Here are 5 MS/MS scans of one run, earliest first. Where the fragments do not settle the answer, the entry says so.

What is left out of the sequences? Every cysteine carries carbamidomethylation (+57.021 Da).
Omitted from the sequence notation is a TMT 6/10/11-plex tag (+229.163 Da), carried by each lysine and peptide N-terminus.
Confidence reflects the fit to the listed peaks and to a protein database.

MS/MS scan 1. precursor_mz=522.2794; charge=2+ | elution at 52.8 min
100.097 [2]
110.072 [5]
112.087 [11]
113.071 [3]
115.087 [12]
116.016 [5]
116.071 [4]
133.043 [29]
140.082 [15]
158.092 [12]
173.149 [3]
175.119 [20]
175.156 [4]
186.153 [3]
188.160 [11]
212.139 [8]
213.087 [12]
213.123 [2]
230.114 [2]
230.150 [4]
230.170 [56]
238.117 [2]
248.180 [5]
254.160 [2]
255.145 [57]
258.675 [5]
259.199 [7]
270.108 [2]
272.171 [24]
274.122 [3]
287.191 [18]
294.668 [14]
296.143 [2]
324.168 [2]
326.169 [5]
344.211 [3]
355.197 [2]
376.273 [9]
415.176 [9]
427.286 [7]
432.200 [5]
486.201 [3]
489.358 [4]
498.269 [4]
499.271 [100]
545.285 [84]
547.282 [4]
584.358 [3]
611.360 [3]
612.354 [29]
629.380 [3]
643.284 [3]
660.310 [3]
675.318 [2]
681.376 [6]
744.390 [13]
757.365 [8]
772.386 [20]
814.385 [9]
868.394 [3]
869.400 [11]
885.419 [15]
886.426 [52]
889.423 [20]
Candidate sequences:
1. GPDLCPR: fairly confident
Monoisotopic mass: 1042.5433 Da
Observed mass: 1042.544 Da
Stretches of unproven order: none
Explained peaks: immonium R-NH3 (112.087) | immonium C(cam) (133.043) | y1-NH3 (158.092) | y1 (175.119) | int. PD (213.087) | tag ion (230.170) | y2-H2O (254.160) | y2-NH3 (255.145) | a1 (259.199) | y2 (272.171) | int. LC (274.122) | b1 (287.191) | int. PDL (326.169) | y3-NH3 (415.176) | y3 (432.200) | int. PDLC (486.201) | b3 (499.271) | y4 (545.285) | a4 (584.358) | b4 (612.354) | y5-NH3 (643.284) | y5 (660.310) | a5 (744.390) | y6 (757.365) | b5 (772.386)

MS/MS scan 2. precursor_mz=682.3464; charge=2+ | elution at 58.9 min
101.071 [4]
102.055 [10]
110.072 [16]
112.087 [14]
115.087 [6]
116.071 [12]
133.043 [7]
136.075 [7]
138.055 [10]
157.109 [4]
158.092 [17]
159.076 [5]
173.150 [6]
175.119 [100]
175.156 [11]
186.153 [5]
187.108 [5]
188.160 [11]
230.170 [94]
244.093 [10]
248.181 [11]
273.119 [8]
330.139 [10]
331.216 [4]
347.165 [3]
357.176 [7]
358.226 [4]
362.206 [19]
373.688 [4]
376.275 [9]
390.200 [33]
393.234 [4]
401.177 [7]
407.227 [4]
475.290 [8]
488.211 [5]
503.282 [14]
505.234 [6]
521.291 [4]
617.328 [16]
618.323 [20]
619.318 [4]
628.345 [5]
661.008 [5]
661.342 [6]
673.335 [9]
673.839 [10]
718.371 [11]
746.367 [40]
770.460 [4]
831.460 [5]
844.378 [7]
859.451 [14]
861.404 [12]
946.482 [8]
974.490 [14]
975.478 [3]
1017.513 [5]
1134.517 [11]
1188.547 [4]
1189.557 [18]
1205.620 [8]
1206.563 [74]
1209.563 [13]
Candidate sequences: no reliable match
Observed mass: 1362.678 Da

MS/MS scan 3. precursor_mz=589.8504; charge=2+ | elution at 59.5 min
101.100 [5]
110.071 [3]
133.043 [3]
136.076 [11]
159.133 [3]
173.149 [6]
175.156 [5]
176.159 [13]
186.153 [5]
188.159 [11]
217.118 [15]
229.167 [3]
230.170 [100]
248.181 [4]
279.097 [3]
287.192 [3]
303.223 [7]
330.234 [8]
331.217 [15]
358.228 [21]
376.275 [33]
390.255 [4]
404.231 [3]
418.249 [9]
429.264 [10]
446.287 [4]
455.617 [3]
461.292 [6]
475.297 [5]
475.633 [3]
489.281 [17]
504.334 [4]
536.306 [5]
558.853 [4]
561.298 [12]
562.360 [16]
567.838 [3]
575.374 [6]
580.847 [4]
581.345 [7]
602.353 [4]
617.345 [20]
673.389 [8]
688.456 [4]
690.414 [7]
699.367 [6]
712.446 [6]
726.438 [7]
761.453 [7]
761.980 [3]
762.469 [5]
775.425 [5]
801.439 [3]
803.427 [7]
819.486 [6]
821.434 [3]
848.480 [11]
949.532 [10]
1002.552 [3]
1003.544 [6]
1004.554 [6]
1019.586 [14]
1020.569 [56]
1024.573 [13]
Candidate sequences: not identified
Observed mass: 1177.686 Da

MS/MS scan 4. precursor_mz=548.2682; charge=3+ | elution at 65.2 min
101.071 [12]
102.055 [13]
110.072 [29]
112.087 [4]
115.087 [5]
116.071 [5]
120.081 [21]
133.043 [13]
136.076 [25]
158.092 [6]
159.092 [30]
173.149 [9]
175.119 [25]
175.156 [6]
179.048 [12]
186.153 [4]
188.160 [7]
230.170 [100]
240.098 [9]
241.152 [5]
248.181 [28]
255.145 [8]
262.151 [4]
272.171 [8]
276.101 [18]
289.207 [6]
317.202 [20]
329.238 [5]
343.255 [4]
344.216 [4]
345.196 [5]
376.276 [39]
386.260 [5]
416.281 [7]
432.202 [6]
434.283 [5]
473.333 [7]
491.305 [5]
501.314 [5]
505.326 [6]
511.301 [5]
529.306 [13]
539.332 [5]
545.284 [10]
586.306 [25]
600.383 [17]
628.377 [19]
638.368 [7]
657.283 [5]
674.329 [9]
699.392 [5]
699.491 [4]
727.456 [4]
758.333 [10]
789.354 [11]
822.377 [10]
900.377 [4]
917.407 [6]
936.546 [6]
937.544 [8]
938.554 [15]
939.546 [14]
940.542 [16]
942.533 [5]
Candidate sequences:
1. SPGDIWTANCHR: leaning
Observed mass: 1641.783 Da
Explained peaks: immonium H (110.072) | immonium R-NH3 (112.087) | immonium C(cam) (133.043) | y1-NH3 (158.092) | immonium W (159.092) | y1 (175.119) | tag ion (230.170) | a1 (289.207) | b1 (317.202) | a2 (386.260) | b4 (586.306) | y5 (657.283) | b5 (699.392) | y6 (758.333)

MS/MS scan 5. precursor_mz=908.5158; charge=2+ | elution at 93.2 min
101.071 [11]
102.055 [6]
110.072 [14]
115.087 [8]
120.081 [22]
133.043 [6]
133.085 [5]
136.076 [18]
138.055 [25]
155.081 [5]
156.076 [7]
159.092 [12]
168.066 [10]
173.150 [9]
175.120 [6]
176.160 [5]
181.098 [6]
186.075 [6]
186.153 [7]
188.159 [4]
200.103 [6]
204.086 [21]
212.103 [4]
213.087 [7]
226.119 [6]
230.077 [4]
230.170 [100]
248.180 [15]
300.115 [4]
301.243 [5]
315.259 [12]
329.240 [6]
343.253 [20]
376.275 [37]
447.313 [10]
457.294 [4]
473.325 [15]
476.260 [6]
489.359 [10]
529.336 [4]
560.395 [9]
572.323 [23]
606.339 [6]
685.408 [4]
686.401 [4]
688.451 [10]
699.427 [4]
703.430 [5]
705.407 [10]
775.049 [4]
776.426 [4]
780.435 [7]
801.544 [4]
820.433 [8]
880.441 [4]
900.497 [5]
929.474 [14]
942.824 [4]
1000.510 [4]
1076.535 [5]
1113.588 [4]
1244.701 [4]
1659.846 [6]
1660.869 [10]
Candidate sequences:
1. LNDLEDALQQAK: fairly confident
Monoisotopic mass: 1815.0144 Da
Observed mass: 1815.017 Da
Stretches of unproven order: E5-D6
Explained peaks: immonium Q (101.071) | immonium E (102.055) | tag ion (230.170) | a1 (315.259) | b1 (343.253) | y1 (376.275) | y2 (447.313) | b2 (457.294) | b3 (572.323) | b4 (685.408) | y4-NH3 (686.401) | y4 (703.430) | b6 (929.474) | b7 (1000.510) | b8 (1113.588) | y9 (1244.701)

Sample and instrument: The sample originates from Equus caballus. The study asks how the salivary proteome of horses changes with acute abdominal disease, to find possible biomarkers. Saliva from diseased horses and healthy horses was labelled with TMT 6-plex and run in multiplexed sets, each containing a pooled internal standard. Experimental condition: material: saliva; mixed conditions: acute abdominal disease and healthy horses with pooled internal standard. Proteolytic enzyme: trypsin. The mass spectrometer used for acquisition was Q Exactive Plus.